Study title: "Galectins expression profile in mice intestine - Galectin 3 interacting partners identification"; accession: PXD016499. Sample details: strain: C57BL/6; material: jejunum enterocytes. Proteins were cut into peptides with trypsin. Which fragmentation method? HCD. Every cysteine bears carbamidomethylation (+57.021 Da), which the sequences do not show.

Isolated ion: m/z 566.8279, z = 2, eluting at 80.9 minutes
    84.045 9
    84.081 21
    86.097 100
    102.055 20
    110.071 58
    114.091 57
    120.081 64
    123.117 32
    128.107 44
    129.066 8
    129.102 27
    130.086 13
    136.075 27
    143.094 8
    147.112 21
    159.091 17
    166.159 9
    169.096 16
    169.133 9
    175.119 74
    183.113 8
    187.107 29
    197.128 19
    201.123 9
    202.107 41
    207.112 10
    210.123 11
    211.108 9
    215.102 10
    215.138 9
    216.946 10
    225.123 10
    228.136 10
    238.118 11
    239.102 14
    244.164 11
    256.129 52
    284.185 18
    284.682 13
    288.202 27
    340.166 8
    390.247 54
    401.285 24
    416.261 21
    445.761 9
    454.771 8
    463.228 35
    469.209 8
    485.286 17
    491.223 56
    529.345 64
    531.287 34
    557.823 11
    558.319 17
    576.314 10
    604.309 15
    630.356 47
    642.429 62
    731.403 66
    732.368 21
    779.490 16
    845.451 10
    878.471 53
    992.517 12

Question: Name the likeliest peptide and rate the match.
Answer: [-17.0265]-QLEHLQLLR
How sure: 99%

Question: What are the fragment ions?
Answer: y(1) = 175.12 | y(2) = 288.20 | y(3) = 401.29 | y(4) = 529.35 | y(5) = 642.43 | y(6) = 779.49 | y(6)(2+) = 390.25 | y(7)(2+) = 454.77 | b(2) = 225.12 | b(4) = 491.22 | b(5) = 604.31 | b(6) = 732.37 | b(7) = 845.45 | y(7)-H2O(2+) = 445.76 | b(2)-H2O = 207.11 | a(1) = 84.05 | a(2) = 197.13 | a(4) = 463.23 | a(5) = 576.31 | parent-H2O(2+) = 557.82 | parent-NH3(2+) = 558.32 | L/I immonium = 86.10 | E immonium = 102.06 | H immonium = 110.07

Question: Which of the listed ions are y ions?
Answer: y1, y2, y3, y4, y5, y6 and y7.

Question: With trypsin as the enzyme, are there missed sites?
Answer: No missed sites.